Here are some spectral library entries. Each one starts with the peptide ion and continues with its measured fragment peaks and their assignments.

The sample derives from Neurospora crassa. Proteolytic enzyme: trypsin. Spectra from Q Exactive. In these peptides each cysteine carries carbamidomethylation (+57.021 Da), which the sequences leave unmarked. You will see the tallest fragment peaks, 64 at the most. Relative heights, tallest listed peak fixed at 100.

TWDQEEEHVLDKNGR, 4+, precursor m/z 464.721
```
101.071 (I=13) <immonium Q>
102.055 (I=24) <immonium E>
110.072 (I=100) <immonium H>
120.081 (I=30)
129.066 (I=56)
129.103 (I=83)
130.065 (I=26)
130.087 (I=23)
132.081 (I=45)
133.061 (I=40)
136.076 (I=38)
141.103 (I=12)
143.118 (I=47)
147.113 (I=29)
157.133 (I=11)
159.092 (I=54) <immonium W>
169.098 (I=17)
170.060 (I=33)
171.113 (I=14)
173.129 (I=25)
175.119 (I=48) <y1+>
185.166 (I=19)
186.124 (I=53)
187.087 (I=31)
201.124 (I=11)
209.140 (I=11)
223.156 (I=15)
226.119 (I=14)
227.066 (I=13)
232.141 (I=20) <y2+>
237.136 (I=11)
240.134 (I=11)
244.093 (I=17)
249.099 (I=11)
249.160 (I=11)
260.140 (I=57) <a2+>
267.108 (I=11)
288.134 (I=15) <b2+>
320.670 (I=11)
346.184 (I=37) <y3+>
357.693 (I=11)
358.209 (I=50)
387.274 (I=12)
401.233 (I=10) <y7++>
430.241 (I=10)
455.263 (I=26)
459.257 (I=12)
469.763 (I=22) <y8++>
474.279 (I=55) <y4+>
502.298 (I=20)
522.309 (I=10)
558.325 (I=13)
573.293 (I=10)
589.306 (I=37) <y5+>
617.329 (I=14)
636.226 (I=11)
654.320 (I=13) <y11-H2O++>
685.368 (I=24) <y6-NH3+>
702.391 (I=62) <y6+>
714.379 (I=55)
727.348 (I=11)
743.401 (I=13)
758.441 (I=16)
801.457 (I=33) <y7+>
```
How sure: firm, 99%

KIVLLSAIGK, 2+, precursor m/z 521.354
```
101.108 (I=5) <a1+>
102.056 (I=3)
110.072 (I=16)
116.071 (I=4)
120.081 (I=23)
129.103 (I=100) <y1-H2O+>
130.086 (I=8) <y1-NH3+>
136.076 (I=11)
141.103 (I=3)
143.118 (I=4)
147.113 (I=14) <y1+>
157.134 (I=9)
158.093 (I=3)
159.092 (I=5)
171.113 (I=5)
173.129 (I=8)
175.119 (I=11)
183.149 (I=8)
185.129 (I=6)
185.165 (I=7)
186.123 (I=9) <y2-H2O+>
187.108 (I=2) <y2-NH3+>
197.165 (I=21)
199.180 (I=4)
201.123 (I=4)
204.135 (I=26) <y2+>
213.160 (I=10)
214.191 (I=4) <a2+>
224.176 (I=6) <b2-H2O+>
225.160 (I=5) <b2-NH3+>
227.176 (I=3)
240.135 (I=3)
242.186 (I=5) <b2+>
254.150 (I=6) <internal LSA-H2O>
258.145 (I=3)
260.197 (I=2)
272.159 (I=5) <internal LSA>
296.197 (I=3)
313.261 (I=2) <a3+>
317.219 (I=12) <y3+>
323.244 (I=4) <b3-H2O+>
324.229 (I=2) <b3-NH3+>
326.245 (I=8) <internal IVL>
341.256 (I=3) <b3+>
353.219 (I=12)
357.249 (I=4)
362.183 (I=2)
367.236 (I=8)
371.230 (I=6) <y4-NH3+>
385.247 (I=7) <internal LLSA>
388.256 (I=7) <y4+>
466.303 (I=8)
475.289 (I=13) <y5+>
484.314 (I=11)
498.330 (I=3)
543.287 (I=3)
588.374 (I=11) <y6+>
597.398 (I=3)
654.431 (I=3)
655.434 (I=5)
701.453 (I=11) <y7+>
725.496 (I=4) <b7+>
800.524 (I=16) <y8+>
913.611 (I=4) <y9+>
```
How sure: firm, 99%

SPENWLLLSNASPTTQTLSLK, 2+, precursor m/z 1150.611
```
102.055 (I=23) <immonium E>
110.072 (I=30)
120.081 (I=31)
129.102 (I=62) <y1-H2O+>
130.086 (I=24) <y1-NH3+>
136.076 (I=36)
147.113 (I=52) <y1+>
157.097 (I=30) <a2+>
159.092 (I=28) <immonium W>
175.119 (I=21)
184.073 (I=32)
185.093 (I=36) <b2+>
187.144 (I=24) <internal TL-CO>
201.124 (I=28) <internal LS>
213.087 (I=40)
215.139 (I=22) <internal TL>
227.103 (I=33) <internal PE>
231.098 (I=27)
243.134 (I=35)
275.171 (I=26)
296.124 (I=26) <b3-H2O+>
297.991 (I=21)
301.129 (I=29) <internal NW>
314.134 (I=35) <b3+>
326.172 (I=27)
328.188 (I=47)
341.146 (I=87) <internal PEN>
347.230 (I=71) <y3+>
414.215 (I=32) <internal NWL>
428.172 (I=44) <b4+>
441.270 (I=33)
460.313 (I=28) <y4+>
510.294 (I=35)
527.228 (I=39) <internal PENW>
560.277 (I=22)
561.363 (I=38) <y5+>
569.233 (I=42)
579.222 (I=25)
586.261 (I=65) <a5+>
597.230 (I=55) <b5-NH3+>
597.324 (I=39)
612.312 (I=23)
614.257 (I=61) <b5+>
640.308 (I=26) <internal PENWL>
682.320 (I=50)
692.300 (I=30)
699.346 (I=39) <a6+>
709.326 (I=25) <b6-H2O+>
710.312 (I=63) <b6-NH3+>
727.347 (I=44) <b6+>
736.363 (I=21)
795.408 (I=32)
823.408 (I=50) <b7-NH3+>
936.478 (I=22) <b8-NH3+>
958.506 (I=23)
988.568 (I=100) <y9+>
1075.600 (I=58) <y10+>
1146.633 (I=23) <y11+>
1260.694 (I=34) <y12+>
1347.726 (I=56) <y13+>
1348.699 (I=25)
1460.792 (I=36) <y14+>
1461.771 (I=21)
1573.861 (I=26) <y15+>
```
How sure: firm, 99%